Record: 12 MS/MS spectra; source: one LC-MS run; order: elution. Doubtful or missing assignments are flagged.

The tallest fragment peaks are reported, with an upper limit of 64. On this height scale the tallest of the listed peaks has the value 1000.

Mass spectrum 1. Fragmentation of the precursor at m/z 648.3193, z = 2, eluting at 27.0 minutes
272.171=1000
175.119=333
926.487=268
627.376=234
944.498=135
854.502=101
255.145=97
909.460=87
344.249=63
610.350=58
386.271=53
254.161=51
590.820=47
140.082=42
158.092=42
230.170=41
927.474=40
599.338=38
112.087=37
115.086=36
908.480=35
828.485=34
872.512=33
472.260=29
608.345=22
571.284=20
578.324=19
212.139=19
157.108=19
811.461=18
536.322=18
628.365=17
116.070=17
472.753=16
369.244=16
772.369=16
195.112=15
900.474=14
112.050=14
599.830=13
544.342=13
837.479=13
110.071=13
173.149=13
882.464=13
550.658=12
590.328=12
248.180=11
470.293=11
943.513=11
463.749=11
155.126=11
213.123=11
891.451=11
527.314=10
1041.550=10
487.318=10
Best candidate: [+229.1629]-RTGT[+79.9663]PSDPR [90%]; else [+229.1629]-RTGTPS[+79.9663]DPR [5%]
These differ only in where the modification sits.
Elemental formula: C47[13C]4H88N16[15N]O20P | Neutral mass: 1294.624 Da | Residues whose order the peaks leave open: P5-D7
Fragment matches (first sequence): 112.087 = imm(R-NH3) | 157.108 = y1-H2O+ | 158.092 = y1-NH3+ | 175.119 = y1+ | 230.170 = whole tag | 254.161 = y2-H2O+ | 255.145 = y2-NH3+ | 272.171 = y2+ | 386.271 = b1+ | 463.749 = b7-H3PO4++ | 470.293 = b2-NH3+ | 487.318 = b2+ | 527.314 = b3-NH3+ | 544.342 = b3+ | 571.284 = y5+ | 627.376 = b4-H3PO4+ | 811.461 = b6-H3PO4+ | 926.487 = b7-H3PO4+

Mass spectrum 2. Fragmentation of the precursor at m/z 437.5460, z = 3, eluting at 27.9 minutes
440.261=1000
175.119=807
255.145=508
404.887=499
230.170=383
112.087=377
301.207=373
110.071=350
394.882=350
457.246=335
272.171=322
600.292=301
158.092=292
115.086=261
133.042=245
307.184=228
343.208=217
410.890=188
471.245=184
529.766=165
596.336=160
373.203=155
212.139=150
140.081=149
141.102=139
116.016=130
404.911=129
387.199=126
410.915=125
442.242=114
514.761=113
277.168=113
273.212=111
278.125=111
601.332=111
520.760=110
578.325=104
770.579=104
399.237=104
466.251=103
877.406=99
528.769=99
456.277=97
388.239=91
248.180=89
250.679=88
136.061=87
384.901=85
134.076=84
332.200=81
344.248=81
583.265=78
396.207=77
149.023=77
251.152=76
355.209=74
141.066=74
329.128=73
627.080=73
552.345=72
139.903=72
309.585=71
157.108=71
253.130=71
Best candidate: [+229.1629]-ASS[+79.9663]RC[+57.0215]PAPR [95%]
Elemental formula: C47[13C]4H89N17[15N]O18PS | Neutral mass: 1309.616 Da | Residues whose order the peaks leave open: S3-R4
Fragment matches: 112.087 = imm(R-NH3) | 133.042 = imm(C(cam)) | 157.108 = y1-H2O+ | 158.092 = y1-NH3+ | 175.119 = y1+ | 230.170 = whole tag | 255.145 = y2-NH3+ | 272.171 = y2+ | 273.212 = a1+ | 301.207 = b1+ | 307.184 = b4-H3PO4++ | 329.128 = int. C[+57.0215]PA | 343.208 = y3+ | 387.199 = b5-H3PO4++ | 388.239 = b2+ | 404.887 = p-H3PO4+++ | 440.261 = y4+ | 471.245 = b7-H3PO4++ | 583.265 = y5-NH3+ | 600.292 = y5+

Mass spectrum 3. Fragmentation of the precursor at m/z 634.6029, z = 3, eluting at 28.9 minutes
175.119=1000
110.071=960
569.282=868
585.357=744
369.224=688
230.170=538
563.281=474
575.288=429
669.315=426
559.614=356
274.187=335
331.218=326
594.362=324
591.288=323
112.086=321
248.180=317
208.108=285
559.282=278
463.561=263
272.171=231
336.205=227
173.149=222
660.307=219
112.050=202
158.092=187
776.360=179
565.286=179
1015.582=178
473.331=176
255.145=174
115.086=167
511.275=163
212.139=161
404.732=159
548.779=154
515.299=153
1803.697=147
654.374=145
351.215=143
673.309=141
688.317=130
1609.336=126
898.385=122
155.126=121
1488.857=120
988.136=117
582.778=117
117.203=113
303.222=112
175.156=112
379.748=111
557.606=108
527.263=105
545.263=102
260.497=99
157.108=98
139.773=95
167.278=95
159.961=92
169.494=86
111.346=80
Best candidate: [+229.1629]-TPSRHSC[+57.0215]S[+79.9663]GSS[+79.9663]PPR [55%]; else [+229.1629]-TPSRHS[+79.9663]C[+57.0215]SGSS[+79.9663]PPR [25%]; else [+229.1629]-TPSRHSC[+57.0215]SGS[+79.9663]S[+79.9663]PPR [10%]; else [+229.1629]-TPSRHSC[+57.0215]S[+79.9663]GS[+79.9663]SPPR [5%]
These differ only in where the modification sits.
Neutral mass: 1900.787 Da
Fragment matches (first sequence): 110.071 = imm(H) | 112.086 = imm(R-NH3) | 157.108 = y1-H2O+ | 158.092 = y1-NH3+ | 175.119 = y1+ | 230.170 = whole tag | 255.145 = y2-NH3+ | 272.171 = y2+ | 303.222 = a1+ | 331.218 = b1+ | 336.205 = b4++ | 351.215 = y3-H2O+ | 369.224 = y3+ | 404.732 = b5++ | 515.299 = b3+ | 565.286 = int. PSRHS | 591.288 = b9-H3PO4++ | 654.374 = b4-NH3+

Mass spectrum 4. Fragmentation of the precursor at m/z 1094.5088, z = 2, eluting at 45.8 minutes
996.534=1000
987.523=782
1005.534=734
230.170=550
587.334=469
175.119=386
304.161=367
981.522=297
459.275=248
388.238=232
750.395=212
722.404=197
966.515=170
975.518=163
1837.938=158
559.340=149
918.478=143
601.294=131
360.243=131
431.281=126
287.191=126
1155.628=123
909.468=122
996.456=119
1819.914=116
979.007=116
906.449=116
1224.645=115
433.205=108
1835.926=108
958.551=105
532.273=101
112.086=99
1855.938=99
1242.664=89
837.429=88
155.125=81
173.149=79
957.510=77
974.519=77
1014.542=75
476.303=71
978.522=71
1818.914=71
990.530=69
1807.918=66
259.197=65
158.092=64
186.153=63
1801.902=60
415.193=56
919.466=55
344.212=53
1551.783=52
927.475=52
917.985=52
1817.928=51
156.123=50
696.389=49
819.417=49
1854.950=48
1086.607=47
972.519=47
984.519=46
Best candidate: [+229.1629]-GTAQYSS[+79.9663]QK[+229.1629]S[+79.9663]VEER [95%]
Elemental formula: C80[13C]8H146N22[15N]2O36P2 | Neutral mass: 2187.003 Da | Residues whose order the peaks leave open: S7-S10
Fragment matches: 112.086 = imm(R-NH3) | 158.092 = y1-NH3+ | 175.119 = y1+ | 230.170 = whole tag | 259.197 = a1+ | 287.191 = b1+ | 304.161 = y2+ | 360.243 = a2+ | 388.238 = b2+ | 415.193 = y3-H2O+ | 431.281 = a3+ | 433.205 = y3+ | 459.275 = b3+ | 532.273 = y4+ | 559.340 = a4+ | 587.334 = b4+ | 601.294 = y5-H3PO4+ | 696.389 = b9-H3PO4++ | 722.404 = a5+ | 750.395 = b5+ | 819.417 = b6-H2O+ | 837.429 = b6+ | 906.449 = b7-H3PO4+ | 958.551 = y6-H3PO4+ | 1086.607 = y7-H3PO4+

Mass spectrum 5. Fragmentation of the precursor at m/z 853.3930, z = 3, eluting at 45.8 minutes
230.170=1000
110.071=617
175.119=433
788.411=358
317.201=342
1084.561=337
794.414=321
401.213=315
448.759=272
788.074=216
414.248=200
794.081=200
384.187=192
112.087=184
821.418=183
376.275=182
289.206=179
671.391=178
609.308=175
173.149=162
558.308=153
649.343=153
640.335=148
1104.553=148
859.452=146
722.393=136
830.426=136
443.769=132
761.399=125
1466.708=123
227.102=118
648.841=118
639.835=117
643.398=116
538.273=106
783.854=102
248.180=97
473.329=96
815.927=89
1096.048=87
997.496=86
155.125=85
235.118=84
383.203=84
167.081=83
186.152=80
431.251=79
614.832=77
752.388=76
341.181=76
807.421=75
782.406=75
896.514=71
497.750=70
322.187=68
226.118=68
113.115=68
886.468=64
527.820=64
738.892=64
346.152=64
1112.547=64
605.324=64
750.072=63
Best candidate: [+229.1629]-SPSGLRS[+79.9663]PSES[+79.9663]PQHIAHPER [95%]; else [+229.1629]-SPSGLRS[+79.9663]PS[+79.9663]ESPQHIAHPER [5%]
These differ only in where the modification sits.
Elemental formula: C99[13C]4H167N32[15N]O39P2 | Neutral mass: 2557.157 Da | Residues whose order the peaks leave open: P2-G4, R6-S7, P8-S11, P12-Q13, P18-E19
Fragment matches (first sequence): 110.071 = imm(H) | 112.087 = imm(R-NH3) | 175.119 = y1+ | 226.118 = int. PQ | 227.102 = int. PE | 230.170 = whole tag | 235.118 = int. HP | 289.206 = a1+ | 317.201 = b1+ | 322.187 = int. HIA | 383.203 = y3-H2O+ | 384.187 = y3-NH3+ | 401.213 = y3+ | 414.248 = int. SGLR | 448.759 = b7-H3PO4++ | 497.750 = b7++ | 538.273 = y4+ | 558.308 = b4+ | 605.324 = b10-H3PO4++ | 609.308 = y5+ | 643.398 = a5+ | 671.391 = b5+ | 722.393 = y6+ | 859.452 = y7+ | 896.514 = b7-H3PO4+ | 1084.561 = y9+ | 1466.708 = y13-H3PO4+

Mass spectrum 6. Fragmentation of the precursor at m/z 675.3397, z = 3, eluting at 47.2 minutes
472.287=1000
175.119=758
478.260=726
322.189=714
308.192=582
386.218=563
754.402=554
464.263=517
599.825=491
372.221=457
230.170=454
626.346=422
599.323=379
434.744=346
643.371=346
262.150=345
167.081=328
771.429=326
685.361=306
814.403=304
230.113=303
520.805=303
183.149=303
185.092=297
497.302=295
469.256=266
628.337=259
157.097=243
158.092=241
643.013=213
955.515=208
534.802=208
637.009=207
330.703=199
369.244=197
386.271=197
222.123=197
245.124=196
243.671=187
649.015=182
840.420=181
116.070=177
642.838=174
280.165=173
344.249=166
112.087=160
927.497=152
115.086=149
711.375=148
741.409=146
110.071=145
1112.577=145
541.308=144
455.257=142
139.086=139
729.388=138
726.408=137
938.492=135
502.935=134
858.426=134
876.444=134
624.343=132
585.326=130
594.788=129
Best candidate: [+229.1629]-RQEQPSIESTS[+79.9663]PISR [95%]
Elemental formula: C78[13C]4H140N24[15N]O32P | Neutral mass: 2022.997 Da | Residues whose order the peaks leave open: Q2-E3, T10-S11, P12-I13
Fragment matches: 112.087 = imm(R-NH3) | 157.097 = int. PS-CO | 158.092 = y1-NH3+ | 167.081 = int. PS-H2O | 175.119 = y1+ | 185.092 = int. PS | 230.170 = whole tag | 245.124 = y2-NH3+ | 262.150 = y2+ | 322.189 = b3++ | 386.218 = b4++ | 386.271 = b1+ | 434.744 = b5++ | 455.257 = y4-NH3+ | 469.256 = b6-H2O++ | 472.287 = y4+ | 478.260 = b6++ | 497.302 = b2-NH3+ | 534.802 = b7++ | 541.308 = y5-H3PO4+ | 599.323 = b8++ | 599.825 = b8++ isotope | 626.346 = b3-NH3+ | 642.838 = b9++ | 643.371 = b3+ | 729.388 = y7-H3PO4+ | 754.402 = b4-NH3+ | 771.429 = b4+ | 858.426 = y8-H3PO4+ | 938.492 = b6-NH3+ | 955.515 = b6+

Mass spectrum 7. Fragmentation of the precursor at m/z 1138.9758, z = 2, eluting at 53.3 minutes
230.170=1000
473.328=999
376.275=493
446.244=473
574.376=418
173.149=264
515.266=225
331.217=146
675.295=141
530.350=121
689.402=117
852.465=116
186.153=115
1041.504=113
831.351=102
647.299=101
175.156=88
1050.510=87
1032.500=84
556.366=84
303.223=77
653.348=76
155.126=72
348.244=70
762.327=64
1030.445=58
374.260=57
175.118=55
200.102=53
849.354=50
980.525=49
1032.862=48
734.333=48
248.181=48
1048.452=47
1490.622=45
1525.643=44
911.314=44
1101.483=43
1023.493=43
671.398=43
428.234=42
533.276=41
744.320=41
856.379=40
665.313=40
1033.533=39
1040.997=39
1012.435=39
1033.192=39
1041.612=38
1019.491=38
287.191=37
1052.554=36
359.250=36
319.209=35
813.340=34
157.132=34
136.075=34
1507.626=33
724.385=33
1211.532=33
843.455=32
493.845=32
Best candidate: [+229.1629]-TDSC[+57.0215]S[+79.9663]S[+79.9663]AQAQYDTPK[+229.1629] [90%]; else [+229.1629]-TDS[+79.9663]C[+57.0215]SS[+79.9663]AQAQYDTPK[+229.1629] [5%]
These differ only in where the modification sits.
Elemental formula: C82[13C]8H145N21[15N]2O39P2S | Neutral mass: 2275.937 Da | Residues whose order the peaks leave open: C4-A9
Fragment matches (first sequence): 136.075 = imm(Y) | 200.102 = int. AQ | 230.170 = whole tag | 303.223 = a1+ | 331.217 = b1+ | 359.250 = y1-NH3+ | 376.275 = y1+ | 428.234 = b2-H2O+ | 446.244 = b2+ | 473.328 = y2+ | 515.266 = b3-H2O+ | 533.276 = b3+ | 556.366 = y3-H2O+ | 574.376 = y3+ | 671.398 = y4-H2O+ | 675.295 = b4-H2O+ | 689.402 = y4+ | 762.327 = b5-H3PO4+ | 852.465 = y5+ | 980.525 = y6+

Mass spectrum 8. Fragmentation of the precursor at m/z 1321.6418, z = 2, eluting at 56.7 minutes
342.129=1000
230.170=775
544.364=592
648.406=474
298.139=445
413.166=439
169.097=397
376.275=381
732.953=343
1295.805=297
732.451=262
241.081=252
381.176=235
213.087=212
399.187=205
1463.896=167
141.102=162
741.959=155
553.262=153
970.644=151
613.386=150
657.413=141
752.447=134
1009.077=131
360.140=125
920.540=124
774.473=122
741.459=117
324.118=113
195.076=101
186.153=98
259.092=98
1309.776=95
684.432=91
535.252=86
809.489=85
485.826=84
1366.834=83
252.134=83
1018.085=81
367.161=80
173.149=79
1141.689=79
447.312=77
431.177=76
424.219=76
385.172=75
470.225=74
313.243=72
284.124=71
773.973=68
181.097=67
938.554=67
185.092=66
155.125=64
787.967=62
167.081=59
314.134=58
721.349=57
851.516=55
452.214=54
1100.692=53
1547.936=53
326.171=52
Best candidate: [+42.0106]-SETAPAETAT[+79.9663]PAPVEK[+229.1629]S[+79.9663]PAK[+229.1629] [70%]; else [+42.0106]-SETAPAET[+79.9663]ATPAPVEK[+229.1629]S[+79.9663]PAK[+229.1629] [30%]
These differ only in where the modification sits.
Neutral mass: 2641.269 Da
Fragment matches (first sequence): 230.170 = whole tag | 241.081 = b2-H2O+ | 259.092 = b2+ | 298.139 = int. PAE | 326.171 = int. PVE | 342.129 = b3-H2O+ | 360.140 = b3+ | 376.275 = y1+ | 399.187 = int. ETAP | 413.166 = b4-H2O+ | 431.177 = b4+ | 447.312 = y2+ | 470.225 = int. PAETA | 544.364 = y3+ | 613.386 = y4-H3PO4+ | 732.451 = y10-H3PO4++ | 732.953 = y10-H3PO4++ isotope | 851.516 = int. PAPVEK[+229.1629] | 970.644 = y5-H3PO4+ | 1295.805 = y8-H3PO4+ | 1366.834 = y9-H3PO4+ | 1463.896 = y10-H3PO4+

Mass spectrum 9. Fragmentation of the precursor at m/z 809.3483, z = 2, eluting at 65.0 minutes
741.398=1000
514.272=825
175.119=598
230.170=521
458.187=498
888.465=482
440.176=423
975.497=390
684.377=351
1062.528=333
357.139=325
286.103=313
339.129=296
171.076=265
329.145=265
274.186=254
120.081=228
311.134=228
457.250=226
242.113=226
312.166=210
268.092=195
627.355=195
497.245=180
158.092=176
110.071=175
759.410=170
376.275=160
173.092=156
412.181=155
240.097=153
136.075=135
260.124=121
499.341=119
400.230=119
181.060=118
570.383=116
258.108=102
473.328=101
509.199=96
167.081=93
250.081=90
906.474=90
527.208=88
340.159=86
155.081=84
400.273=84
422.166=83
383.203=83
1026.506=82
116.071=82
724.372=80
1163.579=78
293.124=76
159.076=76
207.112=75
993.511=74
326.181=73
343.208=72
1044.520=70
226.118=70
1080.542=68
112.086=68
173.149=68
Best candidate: [+229.1629]-LGT[+79.9663]S[+79.9663]SGGDPGGAPR [35%]; else [+229.1629]-LGT[+79.9663]SS[+79.9663]GGDPGGAPR [30%]; else [+229.1629]-LGTS[+79.9663]S[+79.9663]GGDPGGAPR [25%]
These differ only in where the modification sits.
Neutral mass: 1616.682 Da
Fragment matches (first sequence): 112.086 = imm(R-NH3) | 158.092 = y1-NH3+ | 175.119 = y1+ | 230.170 = whole tag | 326.181 = y3-NH3+ | 343.208 = y3+ | 383.203 = y4-NH3+ | 400.230 = y4+ | 400.273 = b2+ | 457.250 = y5+

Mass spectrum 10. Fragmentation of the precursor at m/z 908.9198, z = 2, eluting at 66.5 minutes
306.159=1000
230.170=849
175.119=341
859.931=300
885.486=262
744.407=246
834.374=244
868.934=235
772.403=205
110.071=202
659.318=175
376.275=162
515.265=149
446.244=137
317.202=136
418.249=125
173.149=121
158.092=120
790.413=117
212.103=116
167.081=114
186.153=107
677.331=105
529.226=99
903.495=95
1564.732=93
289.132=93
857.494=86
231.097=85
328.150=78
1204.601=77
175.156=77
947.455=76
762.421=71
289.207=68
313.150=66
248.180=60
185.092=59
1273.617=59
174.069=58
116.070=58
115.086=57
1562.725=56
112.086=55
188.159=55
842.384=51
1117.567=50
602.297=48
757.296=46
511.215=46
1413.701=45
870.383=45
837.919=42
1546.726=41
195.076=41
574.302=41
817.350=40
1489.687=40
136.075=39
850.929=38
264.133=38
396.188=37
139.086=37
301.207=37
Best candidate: [+229.1629]-SES[+79.9663]SGILPNTTDMR [98%]
Elemental formula: C68[13C]4H123N19[15N]O30PS | Neutral mass: 1815.825 Da | Residues whose order the peaks leave open: P8-D12
Fragment matches: 112.086 = imm(R-NH3) | 158.092 = y1-NH3+ | 175.119 = y1+ | 212.103 = int. PN | 230.170 = whole tag | 289.132 = y2-NH3+ | 289.207 = a1+ | 306.159 = y2+ | 313.150 = int. PNT | 317.202 = b1+ | 418.249 = a2+ | 446.244 = b2+ | 515.265 = b3-H3PO4+ | 529.226 = int. PNTTD | 602.297 = b4-H3PO4+ | 659.318 = b5-H3PO4+ | 757.296 = b5+ | 772.403 = b6-H3PO4+ | 817.350 = y7-NH3+ | 834.374 = y7+ | 842.384 = a6+ | 859.931 = p-H3PO4++ | 870.383 = b6+ | 885.486 = b7-H3PO4+ | 947.455 = y8+ | 1117.567 = y10+ | 1204.601 = y11+ | 1273.617 = y12-H3PO4+ | 1413.701 = b12-H3PO4+

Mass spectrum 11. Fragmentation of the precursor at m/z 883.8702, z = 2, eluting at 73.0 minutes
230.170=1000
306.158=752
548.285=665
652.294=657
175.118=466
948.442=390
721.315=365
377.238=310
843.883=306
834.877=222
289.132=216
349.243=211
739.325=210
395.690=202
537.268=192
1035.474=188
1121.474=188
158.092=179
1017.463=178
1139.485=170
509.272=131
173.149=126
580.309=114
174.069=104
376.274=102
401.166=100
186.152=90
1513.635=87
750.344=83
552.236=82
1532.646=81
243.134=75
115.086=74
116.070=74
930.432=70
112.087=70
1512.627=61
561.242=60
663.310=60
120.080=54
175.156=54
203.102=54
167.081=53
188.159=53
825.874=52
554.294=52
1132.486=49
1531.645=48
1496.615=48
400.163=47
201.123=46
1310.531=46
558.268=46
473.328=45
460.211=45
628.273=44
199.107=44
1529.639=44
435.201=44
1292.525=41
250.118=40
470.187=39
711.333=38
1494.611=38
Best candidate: [+229.1629]-FC[+57.0215]DS[+79.9663]PTSDLEMR [90%]; else [+229.1629]-FC[+57.0215]DSPT[+79.9663]SDLEMR [5%]
These differ only in where the modification sits.
Elemental formula: C67[13C]4H113N17[15N]O28PS2 | Neutral mass: 1765.726 Da | Residues whose order the peaks leave open: P5-T6
Fragment matches (first sequence): 112.087 = imm(R-NH3) | 120.080 = imm(F) | 158.092 = y1-NH3+ | 175.118 = y1+ | 199.107 = int. PT | 230.170 = whole tag | 243.134 = int. LE | 289.132 = y2-NH3+ | 306.158 = y2+ | 349.243 = a1+ | 377.238 = b1+ | 401.166 = int. PTSD | 435.201 = y3+ | 509.272 = a2+ | 537.268 = b2+ | 548.285 = y4+ | 652.294 = b3+ | 663.310 = y5+ | 721.315 = b4-H3PO4+ | 750.344 = y6+ | 834.877 = p-H3PO4++ | 930.432 = y8-H2O+ | 948.442 = y8+ | 1017.463 = y9-H3PO4+ | 1121.474 = b8-H3PO4+ | 1132.486 = y10-H3PO4+ | 1292.525 = y11-H3PO4+

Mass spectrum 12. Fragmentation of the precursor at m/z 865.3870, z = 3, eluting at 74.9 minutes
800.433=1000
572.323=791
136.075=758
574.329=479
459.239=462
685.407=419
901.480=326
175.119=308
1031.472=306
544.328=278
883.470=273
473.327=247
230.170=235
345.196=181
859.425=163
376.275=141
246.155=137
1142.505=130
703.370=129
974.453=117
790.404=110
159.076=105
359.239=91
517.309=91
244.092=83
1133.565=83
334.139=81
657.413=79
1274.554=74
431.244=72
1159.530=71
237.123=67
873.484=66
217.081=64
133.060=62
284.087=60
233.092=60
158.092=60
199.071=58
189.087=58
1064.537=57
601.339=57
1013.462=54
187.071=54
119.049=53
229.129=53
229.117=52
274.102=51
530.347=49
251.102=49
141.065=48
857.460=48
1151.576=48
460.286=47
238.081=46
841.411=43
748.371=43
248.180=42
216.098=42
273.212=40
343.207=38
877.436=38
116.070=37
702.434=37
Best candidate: [+229.1629]-DNLLDTYSADQGDS[+79.9663]SEGGTLAR [90%]; else [+229.1629]-DNLLDTYSADQGDSS[+79.9663]EGGTLAR [5%]
These differ only in where the modification sits.
Elemental formula: C100[13C]4H166N28[15N]O46P | Neutral mass: 2593.139 Da | Residues whose order the peaks leave open: A9-S14
Fragment matches (first sequence): 136.075 = imm(Y) | 141.065 = int. SA-H2O | 158.092 = y1-NH3+ | 159.076 = int. SA | 175.119 = y1+ | 187.071 = int. AD | 189.087 = int. DT-CO | 199.071 = int. DT-H2O | 216.098 = int. GGT | 217.081 = int. DT | 229.117 = int. LD | 229.129 = y2-NH3+ | 230.170 = whole tag | 233.092 = int. YS-H2O | 244.092 = int. DQ | 246.155 = y2+ | 251.102 = int. YS | 274.102 = int. SAD | 345.196 = b1+ | 359.239 = y3+ | 431.244 = a2+ | 459.239 = b2+ | 460.286 = y4+ | 517.309 = y5+ | 544.328 = a3+ | 572.323 = b3+ | 574.329 = y6+ | 657.413 = a4+ | 685.407 = b4+ | 703.370 = y7+ | 790.404 = y8+ | 800.433 = b5+ | 859.425 = y9-H3PO4+ | 873.484 = a6+ | 883.470 = b6-H2O+ | 901.480 = b6+ | 974.453 = y10-H3PO4+ | 1031.472 = y11-H3PO4+ | 1064.537 = b7+ | 1133.565 = b8-H2O+ | 1151.576 = b8+ | 1159.530 = y12-H3PO4+ | 1274.554 = y13-H3PO4+

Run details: The sample was taken from Homo sapiens. Conditions of this sample: strain: HuCCT1; material: biliary tract cancer cells; extract: IMAC phosphopeptide enrichment. Cleaved with trypsin. The mass spectrometer used for acquisition was Q Exactive.